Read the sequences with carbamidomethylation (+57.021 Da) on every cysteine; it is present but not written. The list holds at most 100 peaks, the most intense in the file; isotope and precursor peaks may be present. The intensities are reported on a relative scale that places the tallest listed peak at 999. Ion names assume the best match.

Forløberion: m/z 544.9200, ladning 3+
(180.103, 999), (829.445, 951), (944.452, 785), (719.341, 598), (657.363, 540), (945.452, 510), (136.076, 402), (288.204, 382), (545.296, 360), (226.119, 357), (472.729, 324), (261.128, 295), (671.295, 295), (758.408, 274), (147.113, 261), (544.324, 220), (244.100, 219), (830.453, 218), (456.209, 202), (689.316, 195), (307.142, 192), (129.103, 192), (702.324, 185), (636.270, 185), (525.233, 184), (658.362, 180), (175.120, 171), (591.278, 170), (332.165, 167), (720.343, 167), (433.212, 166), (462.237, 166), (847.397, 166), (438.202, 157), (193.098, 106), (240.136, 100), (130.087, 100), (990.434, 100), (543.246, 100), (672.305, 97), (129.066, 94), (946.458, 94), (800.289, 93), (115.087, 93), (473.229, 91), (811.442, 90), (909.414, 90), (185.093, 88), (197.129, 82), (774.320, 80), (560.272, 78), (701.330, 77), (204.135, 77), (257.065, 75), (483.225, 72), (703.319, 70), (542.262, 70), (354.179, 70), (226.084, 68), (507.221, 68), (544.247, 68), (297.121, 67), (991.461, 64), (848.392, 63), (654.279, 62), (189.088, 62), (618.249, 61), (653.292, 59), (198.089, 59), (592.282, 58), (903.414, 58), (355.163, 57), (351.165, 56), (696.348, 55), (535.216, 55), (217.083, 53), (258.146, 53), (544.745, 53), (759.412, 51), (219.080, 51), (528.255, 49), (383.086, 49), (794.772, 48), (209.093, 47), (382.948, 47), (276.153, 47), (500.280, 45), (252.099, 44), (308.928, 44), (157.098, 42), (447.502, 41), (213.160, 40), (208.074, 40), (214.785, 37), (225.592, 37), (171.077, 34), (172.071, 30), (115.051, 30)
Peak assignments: 129.103 -> y1-H2O, 130.087 -> y1-NH3, 147.113 -> y1, 240.136 -> b2-H2O, 258.146 -> b2, 276.153 -> y2, 351.165 -> y5-H2O++, 354.179 -> int(QPQ), 355.163 -> b3-H2O, 456.209 -> b4-H2O, 462.237 -> y3, 472.729 -> y7++, 473.229 -> y7++ M+1, 483.225 -> int(PQQE), 543.246 -> b5-H2O, 544.247 -> b5-H2O M+1, 591.278 -> y4, 592.282 -> y4 M+1, 689.316 -> b6, 701.330 -> y5-H2O, 719.341 -> y5, 720.343 -> y5 M+1, 847.397 -> y6, 944.452 -> y7, 945.452 -> y7 M+1, 946.458 -> y7 M+2
Putative IDs:
1. EKDTSQPQQEWEK (highly likely)
Calculated monoisotopic mass: 1631.7427 Da; Precursor error: -2.8 ppm; Protein match: FK506-binding protein-like (FKBPL, Q9UIM3); Residues: 11-23; Observed mass: 1631.738 Da; Order not fixed by the main ion series: E1-K2, D3-Q6

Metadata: The sample analysed here came from Homo sapiens. Fragmented by HCD.